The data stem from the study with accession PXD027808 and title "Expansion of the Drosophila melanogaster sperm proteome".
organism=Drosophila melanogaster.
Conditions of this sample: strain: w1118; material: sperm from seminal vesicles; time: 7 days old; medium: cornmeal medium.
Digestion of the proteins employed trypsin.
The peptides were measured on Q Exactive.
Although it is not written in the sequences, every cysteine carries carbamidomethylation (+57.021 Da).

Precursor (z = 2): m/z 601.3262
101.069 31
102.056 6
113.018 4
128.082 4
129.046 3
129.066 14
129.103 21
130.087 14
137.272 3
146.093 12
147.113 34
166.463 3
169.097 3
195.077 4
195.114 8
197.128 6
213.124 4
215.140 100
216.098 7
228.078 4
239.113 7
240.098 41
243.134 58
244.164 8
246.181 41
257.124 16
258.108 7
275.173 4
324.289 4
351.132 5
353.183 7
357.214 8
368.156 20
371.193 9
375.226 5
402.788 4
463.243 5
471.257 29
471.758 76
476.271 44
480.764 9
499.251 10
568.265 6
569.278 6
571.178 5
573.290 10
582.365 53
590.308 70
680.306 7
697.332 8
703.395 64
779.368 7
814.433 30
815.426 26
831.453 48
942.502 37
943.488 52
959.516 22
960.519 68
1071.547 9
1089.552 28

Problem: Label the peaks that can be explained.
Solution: imm(E) 102.056, y1-18 129.103, y1-17 130.087, y1 147.113, a2 215.140, int(NT) 216.098, int(EQ-18) 240.098, b2 243.134, y2 246.181, int(QQ) 257.124, int(EQ) 258.108, b3-18 353.183, y3-18 357.214, b3 371.193, y3 375.226, y8-18^2 471.257, y4 476.271, b4 499.251, y5-17 573.290, y5 590.308, y6 703.395, y7-17 814.433, y7 831.453, y8 959.516

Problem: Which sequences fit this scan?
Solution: IEQQINTEVK
Match confidence: confident, 99%

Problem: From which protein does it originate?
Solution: AT20528p (CG3213, A9UN17), residues 470 to 479 (not unique: other genes encoding it, 1).